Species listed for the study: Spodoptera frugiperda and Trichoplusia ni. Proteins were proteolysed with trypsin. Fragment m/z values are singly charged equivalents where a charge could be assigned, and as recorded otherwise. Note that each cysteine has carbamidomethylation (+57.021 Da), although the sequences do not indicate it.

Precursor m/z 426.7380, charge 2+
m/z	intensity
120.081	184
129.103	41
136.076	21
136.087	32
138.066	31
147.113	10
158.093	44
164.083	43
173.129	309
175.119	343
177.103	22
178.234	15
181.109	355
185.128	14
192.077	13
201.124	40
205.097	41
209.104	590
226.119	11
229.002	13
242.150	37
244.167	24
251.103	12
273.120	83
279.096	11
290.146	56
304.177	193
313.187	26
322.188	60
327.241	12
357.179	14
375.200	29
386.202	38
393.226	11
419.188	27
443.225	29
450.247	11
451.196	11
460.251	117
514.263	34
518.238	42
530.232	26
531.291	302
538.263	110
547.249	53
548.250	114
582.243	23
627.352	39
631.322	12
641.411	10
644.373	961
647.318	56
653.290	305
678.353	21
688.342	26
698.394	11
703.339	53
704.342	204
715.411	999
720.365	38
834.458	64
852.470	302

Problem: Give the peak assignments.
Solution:
158.093	y1-NH3
175.119	y1
181.109	a2
185.128	AL internal
209.104	b2
242.150	LAG internal
273.120	y2-NH3
290.146	y2
304.177	b3-H2O
313.187	ALAG internal
322.188	b3
357.179	AGLD internal
386.202	y3-NH3
393.226	b4
443.225	y4-NH3
450.247	b5
460.251	y4
514.263	y5-NH3
531.291	y5
627.352	y6-NH3
644.373	y6
678.353	b7
715.411	y7
852.470	parent

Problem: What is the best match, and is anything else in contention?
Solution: HALAGLDR
Confidence in the match: confident
Alternative assignments: n/a

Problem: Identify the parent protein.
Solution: Cullin-2 (LOC113502276, A0A7E5WGP3, Trichoplusia ni), residues 253 to 260.

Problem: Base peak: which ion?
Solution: The signal at m/z 715.411 is annotated y7: the last 7 residues (ALAGLDR), charge 1+.

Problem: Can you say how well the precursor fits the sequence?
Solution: +0.1 ppm, based on a calculated m/z of 426.7380.